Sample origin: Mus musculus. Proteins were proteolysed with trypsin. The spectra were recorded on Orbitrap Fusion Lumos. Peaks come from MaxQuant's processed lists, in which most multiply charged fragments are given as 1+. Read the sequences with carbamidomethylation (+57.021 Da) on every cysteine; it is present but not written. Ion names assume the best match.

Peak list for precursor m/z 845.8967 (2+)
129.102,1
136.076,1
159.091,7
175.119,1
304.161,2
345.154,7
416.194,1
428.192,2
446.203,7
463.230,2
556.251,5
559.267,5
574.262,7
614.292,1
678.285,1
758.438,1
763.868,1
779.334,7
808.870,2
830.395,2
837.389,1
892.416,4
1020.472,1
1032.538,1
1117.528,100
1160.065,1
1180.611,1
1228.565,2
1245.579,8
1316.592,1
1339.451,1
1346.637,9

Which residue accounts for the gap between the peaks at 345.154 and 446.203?
A difference of 101.049 is observed; it matches threonine (T), residue mass 101.048.

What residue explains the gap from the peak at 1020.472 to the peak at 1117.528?
The separation is 97.056, consistent with proline (P) at residue mass 97.053.

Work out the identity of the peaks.
175.119 is y1 +R; 304.161 is y2 +E; 678.285 is y5 +CVD; 779.334 is y6 +T; 892.416 is y7 +L; 1020.472 is y8 +Q; 1117.528 is y9 +P; 559.267 is y9 2+; 1245.579 is y10 +Q; 1346.637 is y11 +T; 345.154 is b3 +TGW; 446.203 is b4 +T; 574.262 is b5 +Q; 1228.565 is y10-NH3; 614.292 is y10-H2O 2+; 428.192 is b4-H2O; 556.251 is b5-H2O; 837.389 is precursor-NH3 2+; 416.194 is internal WTQ; 159.091 is immonium W

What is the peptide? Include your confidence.
TGWTQPQLTCVDER, probability 99%

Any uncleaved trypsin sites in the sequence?
None present.